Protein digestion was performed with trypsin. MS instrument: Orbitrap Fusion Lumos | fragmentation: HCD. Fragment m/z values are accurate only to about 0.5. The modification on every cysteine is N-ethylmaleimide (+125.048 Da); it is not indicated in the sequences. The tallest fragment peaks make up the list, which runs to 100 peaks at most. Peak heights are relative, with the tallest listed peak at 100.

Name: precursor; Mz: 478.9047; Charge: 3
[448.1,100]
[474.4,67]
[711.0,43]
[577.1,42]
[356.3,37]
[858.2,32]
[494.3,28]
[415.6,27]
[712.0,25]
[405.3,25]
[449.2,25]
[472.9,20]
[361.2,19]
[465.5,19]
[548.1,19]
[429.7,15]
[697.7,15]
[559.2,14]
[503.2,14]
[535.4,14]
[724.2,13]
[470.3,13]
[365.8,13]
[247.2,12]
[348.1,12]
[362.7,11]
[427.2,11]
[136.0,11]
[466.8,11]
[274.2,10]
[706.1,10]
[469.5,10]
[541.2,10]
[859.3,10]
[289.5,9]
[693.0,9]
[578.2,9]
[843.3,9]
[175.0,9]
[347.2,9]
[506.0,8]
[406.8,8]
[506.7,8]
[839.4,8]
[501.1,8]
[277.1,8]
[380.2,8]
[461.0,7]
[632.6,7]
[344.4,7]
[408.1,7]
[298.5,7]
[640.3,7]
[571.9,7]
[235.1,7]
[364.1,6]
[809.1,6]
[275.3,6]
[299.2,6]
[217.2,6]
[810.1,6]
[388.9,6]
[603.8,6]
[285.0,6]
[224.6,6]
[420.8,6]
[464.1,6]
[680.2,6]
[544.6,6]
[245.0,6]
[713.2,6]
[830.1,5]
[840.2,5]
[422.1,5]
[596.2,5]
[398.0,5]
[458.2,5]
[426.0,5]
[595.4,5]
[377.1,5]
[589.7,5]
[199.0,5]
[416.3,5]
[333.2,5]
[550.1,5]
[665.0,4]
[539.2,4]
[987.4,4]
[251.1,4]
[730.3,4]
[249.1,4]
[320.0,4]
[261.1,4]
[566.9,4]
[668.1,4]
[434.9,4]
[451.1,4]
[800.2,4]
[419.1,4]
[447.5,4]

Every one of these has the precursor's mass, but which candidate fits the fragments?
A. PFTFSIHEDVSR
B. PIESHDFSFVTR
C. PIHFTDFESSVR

Choose C, PIHFTDFESSVR. Matches (b and y ions) = 7 for A, 3 for B and 21 for C.

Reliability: near certain, 99%
Fragment matches: y1 +R 175.0 | y2 +V 274.2 | y3 +S 361.2 | y4 +S 448.1 | y5 +E 577.1 | y6 +F 724.2 | y6++ 362.7 | y7 +D 839.4 | b3 +PIH 348.1 | b5 +FT 596.2 | b6 +D 711.0 | b6++ 356.3 | b7 +F 858.2 | b7++ 429.7 | b8 +E 987.4 | b8++ 494.3 | y5-H2O 559.2 | b6-H2O++ 347.2 | a3 320.0 | precursor-H2O+++ 472.9 | y4 isotope 449.2 | b6 isotope 712.0 | b7 isotope 859.3